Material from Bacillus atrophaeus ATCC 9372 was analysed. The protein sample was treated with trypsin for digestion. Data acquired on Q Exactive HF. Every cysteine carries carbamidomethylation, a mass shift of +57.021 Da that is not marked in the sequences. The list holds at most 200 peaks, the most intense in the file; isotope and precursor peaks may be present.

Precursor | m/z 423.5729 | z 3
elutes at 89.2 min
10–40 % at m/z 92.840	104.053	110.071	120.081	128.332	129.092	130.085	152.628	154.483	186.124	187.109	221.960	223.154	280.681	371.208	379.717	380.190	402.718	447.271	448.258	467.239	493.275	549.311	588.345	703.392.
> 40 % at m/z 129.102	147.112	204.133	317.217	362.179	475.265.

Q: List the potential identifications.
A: {"ELHLLNTMLGK": "high, 99%"}

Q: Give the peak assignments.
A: 104.053 immonium M; 110.071 immonium H; 129.102 y1-H2O; 130.085 y1-NH3; 147.112 y1; 186.124 y2-H2O; 187.109 y2-NH3; 204.133 y2; 317.217 y3; 362.179 b3-H2O; 379.717 y7-H2O^2+; 380.190 b3; 402.718 b7-NH3^2+; 448.258 y4; 475.265 b4-H2O; 493.275 b4; 549.311 y5; 588.345 b5-H2O

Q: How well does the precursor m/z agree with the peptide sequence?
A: Using the theoretical m/z of 423.5726, one obtains an error of +0.8 ppm.

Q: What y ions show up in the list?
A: y1, y2, y3, y4 and y5.